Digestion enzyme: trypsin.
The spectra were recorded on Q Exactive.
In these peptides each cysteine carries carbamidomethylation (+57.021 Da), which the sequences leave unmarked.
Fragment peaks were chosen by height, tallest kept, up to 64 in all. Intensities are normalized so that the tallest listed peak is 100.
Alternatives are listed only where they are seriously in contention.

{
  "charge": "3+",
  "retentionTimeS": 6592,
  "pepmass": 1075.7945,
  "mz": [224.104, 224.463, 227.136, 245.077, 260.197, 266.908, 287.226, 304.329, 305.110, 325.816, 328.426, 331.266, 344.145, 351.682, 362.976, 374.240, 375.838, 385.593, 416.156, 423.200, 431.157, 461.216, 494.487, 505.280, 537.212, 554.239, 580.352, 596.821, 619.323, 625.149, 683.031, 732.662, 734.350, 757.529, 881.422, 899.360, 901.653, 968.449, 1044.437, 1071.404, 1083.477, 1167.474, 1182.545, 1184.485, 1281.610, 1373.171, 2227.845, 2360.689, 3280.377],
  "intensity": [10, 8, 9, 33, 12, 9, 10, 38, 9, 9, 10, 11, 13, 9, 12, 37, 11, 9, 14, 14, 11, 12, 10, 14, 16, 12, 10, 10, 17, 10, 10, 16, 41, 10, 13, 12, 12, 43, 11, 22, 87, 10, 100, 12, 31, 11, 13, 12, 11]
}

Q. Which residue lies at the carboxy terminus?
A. K, lysine.

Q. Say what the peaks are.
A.
260.197 y2+ +LK
374.240 y3+ +N
505.280 y4+ +M
619.323 y5+ +N
734.350 y6+ +D
881.422 y7+ +F
968.449 y8+ +S
1083.477 y9+ +D
1182.545 y10+ +V
1281.610 y11+ +V
423.200 b5+
554.239 b6+ +M
899.360 b9+ +DTE
1071.404 b11+ +GD
1184.485 b12+ +I
537.212 b6-NH3+
245.077 DE internal
344.145 DEV internal
416.156 NWD internal
431.157 WDE internal

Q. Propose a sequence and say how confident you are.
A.
1) NGPPGMDTEGDIESNWDEVVDSFDNMNLK | 99%

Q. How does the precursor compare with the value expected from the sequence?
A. Taking 1075.7923 as the calculated m/z, the error equals +2.1 ppm.

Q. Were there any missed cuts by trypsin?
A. It has none.

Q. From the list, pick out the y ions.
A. y2, y3, y4, y5, y6, y7, y8, y9, y10 and y11.